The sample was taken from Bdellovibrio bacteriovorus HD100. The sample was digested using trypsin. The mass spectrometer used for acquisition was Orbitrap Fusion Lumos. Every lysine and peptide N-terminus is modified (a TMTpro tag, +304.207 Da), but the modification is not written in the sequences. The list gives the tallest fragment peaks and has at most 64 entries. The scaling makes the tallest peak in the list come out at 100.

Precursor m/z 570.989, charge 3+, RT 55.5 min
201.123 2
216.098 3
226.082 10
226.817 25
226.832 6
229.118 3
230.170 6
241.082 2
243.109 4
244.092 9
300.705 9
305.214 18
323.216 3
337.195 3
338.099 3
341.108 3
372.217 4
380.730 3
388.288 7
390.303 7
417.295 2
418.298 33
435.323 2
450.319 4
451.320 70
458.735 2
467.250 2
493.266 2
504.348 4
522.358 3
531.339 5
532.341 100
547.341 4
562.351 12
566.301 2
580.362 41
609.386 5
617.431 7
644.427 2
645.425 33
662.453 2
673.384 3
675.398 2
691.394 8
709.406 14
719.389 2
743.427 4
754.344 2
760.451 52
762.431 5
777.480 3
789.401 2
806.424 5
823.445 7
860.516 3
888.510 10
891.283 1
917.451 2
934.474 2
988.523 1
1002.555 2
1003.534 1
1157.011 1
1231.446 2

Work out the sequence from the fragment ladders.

The precursor m/z of 570.989 at charge 3+ translates to a neutral mass of 1709.945 Da.

y ions, from the C-terminus, starting at water plus a proton (19.018):
y1 451.320: +432.302 = K(+304.21)
y2 580.362: +129.042 = E
y3 709.406: +129.044 = E
y4 823.445: +114.039 = N
Interval from the last y ion to the full peptide (MH+): 887.51 = residues not identified by this step

Here is the b series, read from the N-terminus and starting from a proton (1.007):
b1 418.298: +417.291 = L/I with the terminal +304.21
b2 532.341: +114.043 = N
b3 645.425: +113.084 = L/I
b4 760.451: +115.026 = D
b5 888.510: +128.059 = Q
b6 1002.555: +114.045 = N
The gap from the last b ion to the whole peptide (MH+, less water) is 690.39, which corresponds to residues not identified by this step

Match: LNLDQNEEK, calculated mass 1709.945 Da. Telling L from I takes more than these masses.

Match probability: 0.99
Interpreted peaks:
* 201.123 = internal-LD-28
* 216.098 = internal-DQ-28
* 229.118 = internal-LD
* 243.109 = internal-QN
* 244.092 = internal-DQ
* 305.214 = cleaved tag
* 390.303 = a1
* 418.298 = b1
* 451.320 = y1
* 467.250 = y5-18^2
* 504.348 = a2
* 532.341 = b2
* 562.351 = y2-18
* 580.362 = y2
* 617.431 = a3
* 645.425 = b3
* 691.394 = y3-18
* 709.406 = y3
* 743.427 = b4-17
* 760.451 = b4
* 806.424 = y4-17
* 823.445 = y4
* 860.516 = a5
* 888.510 = b5
* 934.474 = y5-17
* 1002.555 = b6